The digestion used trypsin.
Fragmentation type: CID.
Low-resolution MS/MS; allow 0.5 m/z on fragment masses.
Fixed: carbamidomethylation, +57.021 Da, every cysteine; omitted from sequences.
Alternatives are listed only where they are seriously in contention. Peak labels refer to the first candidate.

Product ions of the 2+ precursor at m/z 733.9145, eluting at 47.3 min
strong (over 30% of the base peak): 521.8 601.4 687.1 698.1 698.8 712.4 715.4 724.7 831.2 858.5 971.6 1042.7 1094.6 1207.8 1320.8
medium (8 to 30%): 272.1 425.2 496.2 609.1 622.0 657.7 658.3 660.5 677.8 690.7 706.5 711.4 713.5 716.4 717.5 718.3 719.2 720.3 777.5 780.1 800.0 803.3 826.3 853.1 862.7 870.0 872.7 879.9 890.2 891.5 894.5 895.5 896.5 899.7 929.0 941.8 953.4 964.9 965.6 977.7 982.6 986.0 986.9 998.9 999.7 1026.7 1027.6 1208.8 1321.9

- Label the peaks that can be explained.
  658.3 y5
858.5 y7
971.6 y8
1042.7 y9
521.8 y9²⁺
622.0 y11²⁺
425.2 b4
496.2 b5
1094.6 b10
1207.8 b11
1320.8 b12
712.4 y6-NH3
724.7 p-H2O²⁺
713.5 y6-NH3 13C
1208.8 b11 13C
1321.9 b12 13C

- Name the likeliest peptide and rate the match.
  (pyro)-QIAEALEARELIK
How sure: high

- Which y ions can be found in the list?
  y5, y7, y8, y9 and y11.

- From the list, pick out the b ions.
  b4, b5, b10, b11 and b12.